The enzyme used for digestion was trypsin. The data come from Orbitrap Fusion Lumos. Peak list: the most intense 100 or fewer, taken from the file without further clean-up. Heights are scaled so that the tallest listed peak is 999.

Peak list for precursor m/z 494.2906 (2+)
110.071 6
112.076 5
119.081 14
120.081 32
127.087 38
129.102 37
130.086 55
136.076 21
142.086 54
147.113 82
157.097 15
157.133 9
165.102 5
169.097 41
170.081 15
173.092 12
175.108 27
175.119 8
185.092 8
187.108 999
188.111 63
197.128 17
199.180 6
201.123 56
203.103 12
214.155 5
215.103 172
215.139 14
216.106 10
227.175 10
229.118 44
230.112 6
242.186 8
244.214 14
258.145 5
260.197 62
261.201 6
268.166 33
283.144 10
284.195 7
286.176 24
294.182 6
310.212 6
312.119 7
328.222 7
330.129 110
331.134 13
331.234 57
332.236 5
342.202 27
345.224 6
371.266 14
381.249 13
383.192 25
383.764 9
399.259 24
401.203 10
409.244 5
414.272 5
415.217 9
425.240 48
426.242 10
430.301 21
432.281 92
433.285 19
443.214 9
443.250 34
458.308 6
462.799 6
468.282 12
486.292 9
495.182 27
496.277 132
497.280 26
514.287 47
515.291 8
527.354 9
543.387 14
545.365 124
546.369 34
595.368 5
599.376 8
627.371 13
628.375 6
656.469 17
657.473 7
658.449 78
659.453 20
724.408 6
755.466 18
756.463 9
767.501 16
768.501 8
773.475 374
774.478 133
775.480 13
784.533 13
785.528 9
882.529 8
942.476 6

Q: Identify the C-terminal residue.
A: Residue: lysine (K).

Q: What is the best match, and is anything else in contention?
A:
  DVDILTAIK (confident)

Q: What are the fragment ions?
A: y1-H2O at 129.102 | y1-NH3 at 130.086 | y1 at 147.113 | int TA at 173.092 | a2 at 187.108 | a2 13C at 188.111 | int LT-H2O at 197.128 | int IL-CO at 199.180 | int DI-CO at 201.123 | b2 at 215.103 | int LT at 215.139 | b2 13C at 216.106 | int IL at 227.175 | int DI at 229.118 | y2-H2O at 242.186 | y2 at 260.197 | y2 13C at 261.201 | int LTA-H2O at 268.166 | int LTA at 286.176 | int ILT-H2O at 310.212 | b3-H2O at 312.119 | int ILT at 328.222 | b3 at 330.129 | b3 13C at 331.134 | y3 at 331.234 | y3 13C at 332.236 | int DIL at 342.202 | int ILTA at 399.259 | y4-H2O at 414.272 | a4 at 415.217 | y4 at 432.281 | y4 13C at 433.285 | b4 at 443.214 | int DILT at 443.250 | y5-H2O at 527.354 | y5 at 545.365 | y5 13C at 546.369 | y6 at 658.449 | y6 13C at 659.453 | y7-H2O at 755.466 | y7-H2O 13C at 756.463 | y7 at 773.475 | y7 13C at 774.478 | y7 13C2 at 775.480

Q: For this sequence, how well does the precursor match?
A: Calculated m/z: 494.2897; error: +1.9 ppm.

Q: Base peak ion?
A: The m/z 187.108 peak is a2, meaning the first 2 residues (DV), charge 1+, minus CO.